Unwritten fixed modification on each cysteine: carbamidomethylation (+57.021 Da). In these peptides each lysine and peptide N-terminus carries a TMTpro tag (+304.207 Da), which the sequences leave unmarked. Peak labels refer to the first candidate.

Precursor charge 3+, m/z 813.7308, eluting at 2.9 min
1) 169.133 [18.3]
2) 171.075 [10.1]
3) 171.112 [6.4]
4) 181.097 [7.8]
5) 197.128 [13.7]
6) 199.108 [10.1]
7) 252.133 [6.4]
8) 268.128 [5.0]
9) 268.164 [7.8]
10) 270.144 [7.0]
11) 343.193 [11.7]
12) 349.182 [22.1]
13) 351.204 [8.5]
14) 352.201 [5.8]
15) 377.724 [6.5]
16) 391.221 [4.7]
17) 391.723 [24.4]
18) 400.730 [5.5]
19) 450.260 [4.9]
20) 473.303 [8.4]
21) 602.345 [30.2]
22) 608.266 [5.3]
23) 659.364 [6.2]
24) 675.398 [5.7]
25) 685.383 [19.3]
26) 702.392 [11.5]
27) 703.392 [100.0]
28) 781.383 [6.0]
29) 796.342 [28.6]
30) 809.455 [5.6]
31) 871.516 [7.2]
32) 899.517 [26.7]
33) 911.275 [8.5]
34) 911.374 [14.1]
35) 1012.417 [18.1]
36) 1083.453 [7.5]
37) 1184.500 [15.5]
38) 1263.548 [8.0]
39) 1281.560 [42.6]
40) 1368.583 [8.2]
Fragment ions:
703.392 b4
1281.560 y13
602.345 b3
796.342 y8
899.517 b6
349.182 y3
685.383 b4-H2O
169.133 internal-PV-CO
1012.417 y10
1184.500 y12
911.374 y9
197.128 internal-PV
199.108 internal-TP
473.303 b2
1368.583 y14
1263.548 y13-H2O
268.164 internal-PVA
181.097 internal-TP-H2O
1083.453 y11
871.516 a6
270.144 internal-PTA
252.133 internal-PTA-H2O
171.112 internal-VA
675.398 a4
608.266 y6
ID: PAETPVATSPTATDSTSGDSSR, 0.99
Mods: only the fixed ones | Molecular formula: C93[13C]7H164N26[15N]2O42 | Calculated monoisotopic mass: 2438.1733 Da | Error: -1.1 ppm | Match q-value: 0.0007 | Taxon: Homo sapiens | Measured neutral mass: 2438.171 Da | Order not fixed by the main ion series: P1-A2, P5-V6, A7-T8, S15-T16, S17-D19, S20-R22

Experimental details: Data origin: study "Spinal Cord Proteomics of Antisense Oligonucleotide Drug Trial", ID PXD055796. The origin of the sample is Homo sapiens. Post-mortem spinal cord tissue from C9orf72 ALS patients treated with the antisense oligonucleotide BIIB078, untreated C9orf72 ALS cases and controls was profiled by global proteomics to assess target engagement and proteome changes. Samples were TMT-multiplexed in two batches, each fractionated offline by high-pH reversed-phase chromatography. Experimental condition: run type: fraction series; material: spinal cord tissue; extract: high-pH reversed-phase peptide fraction; fraction: 43. Peptides were generated by digestion with trypsin. Instrument = Orbitrap Astral; fragmentation = HCD.